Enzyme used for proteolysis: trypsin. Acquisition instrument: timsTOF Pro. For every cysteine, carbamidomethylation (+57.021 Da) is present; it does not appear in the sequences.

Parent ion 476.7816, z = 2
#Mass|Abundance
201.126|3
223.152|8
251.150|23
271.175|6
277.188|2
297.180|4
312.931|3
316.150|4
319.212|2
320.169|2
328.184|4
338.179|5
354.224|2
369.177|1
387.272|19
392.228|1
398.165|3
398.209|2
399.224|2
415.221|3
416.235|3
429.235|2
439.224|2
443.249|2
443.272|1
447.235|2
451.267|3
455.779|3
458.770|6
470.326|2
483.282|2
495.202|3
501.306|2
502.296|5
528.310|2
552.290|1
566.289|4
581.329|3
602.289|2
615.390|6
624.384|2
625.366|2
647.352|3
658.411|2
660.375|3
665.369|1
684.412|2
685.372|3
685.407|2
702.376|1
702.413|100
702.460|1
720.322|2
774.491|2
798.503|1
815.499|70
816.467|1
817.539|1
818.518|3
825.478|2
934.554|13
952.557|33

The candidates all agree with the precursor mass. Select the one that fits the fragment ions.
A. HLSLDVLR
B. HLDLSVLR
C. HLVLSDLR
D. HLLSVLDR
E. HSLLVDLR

Chosen: A (HLSLDVLR). Matches (b and y ions) = 10 for A, 6 for B, 4 for C, 5 for D and 6 for E.

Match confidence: 99%
Peak annotations:
223.152	a2+
251.150	b2+
271.175	y2-NH3+
316.150	internal SLD
320.169	b3-H2O+
328.184	internal LDV
338.179	b3+
387.272	y3+
415.221	internal SLDV
429.235	internal LSLD
451.267	b4+
502.296	y4+
566.289	b5+
615.390	y5+
647.352	b6-H2O+
665.369	b6+
684.412	y6-H2O+
702.413	y6+
815.499	y7+
952.557	precursor+